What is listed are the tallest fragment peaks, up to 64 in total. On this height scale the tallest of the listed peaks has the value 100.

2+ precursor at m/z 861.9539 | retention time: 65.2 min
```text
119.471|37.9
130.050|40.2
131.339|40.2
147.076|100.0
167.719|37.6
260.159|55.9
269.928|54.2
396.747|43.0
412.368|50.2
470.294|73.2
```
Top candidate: LEETSFAQYIAPLLQ, low, 60%; alternatively something else, low, 40%
Peak annotations: 147.076 [y1], 260.159 [y2], 470.294 [y4], 130.050 [y1-NH3]

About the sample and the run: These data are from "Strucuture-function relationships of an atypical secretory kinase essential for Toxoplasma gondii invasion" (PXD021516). Sample: Toxoplasma gondii GT1. The protease here was trypsin. Which instrument? Q Exactive Plus.